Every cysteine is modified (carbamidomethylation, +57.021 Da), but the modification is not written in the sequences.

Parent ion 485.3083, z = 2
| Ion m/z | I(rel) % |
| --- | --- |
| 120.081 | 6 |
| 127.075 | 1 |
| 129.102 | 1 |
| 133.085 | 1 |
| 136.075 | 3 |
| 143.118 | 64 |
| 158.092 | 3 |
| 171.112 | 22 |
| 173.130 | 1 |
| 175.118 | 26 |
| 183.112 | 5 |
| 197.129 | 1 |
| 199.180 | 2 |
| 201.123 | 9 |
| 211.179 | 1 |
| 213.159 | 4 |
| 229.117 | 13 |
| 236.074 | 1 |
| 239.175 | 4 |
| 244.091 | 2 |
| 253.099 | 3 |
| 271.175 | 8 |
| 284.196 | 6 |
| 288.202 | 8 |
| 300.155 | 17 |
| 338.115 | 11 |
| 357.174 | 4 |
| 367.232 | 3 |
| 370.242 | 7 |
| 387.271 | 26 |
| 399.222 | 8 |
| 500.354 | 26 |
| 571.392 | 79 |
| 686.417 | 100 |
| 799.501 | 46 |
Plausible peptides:
#1 GLLN[Deamidated]AIVIR: confident, 99%
Modifications: deamidation on N4 | Chemical formula: C44H80N12O12 | Theoretical neutral mass: 968.6019 Da | Intensity explained: 90% | Backbone bonds with an ion: 7 of 8 | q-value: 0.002 | Taxon: Mus musculus
Annotation: 686.417 = y6, 571.392 = y5, 143.118 = a2, 799.501 = y7, 500.354 = y4, 175.118 = y1, 387.271 = y3, 171.112 = b2, 300.155 = internal LN[Deamidated]A, 229.117 = internal LN[Deamidated], 201.123 = internal LN[Deamidated]-CO, 271.175 = y2-NH3, 399.222 = b4, 288.202 = y2, 370.242 = y3-NH3, 284.196 = b3, 213.159 = internal IV, 158.092 = y1-NH3

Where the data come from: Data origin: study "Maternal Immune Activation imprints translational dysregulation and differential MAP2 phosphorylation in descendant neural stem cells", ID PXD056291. The sample was obtained from Mus musculus. Sample conditions: material: neural stem cell line from fetal forebrain. Peptides were produced with trypsin as the protease. Analysis was carried out on Q Exactive.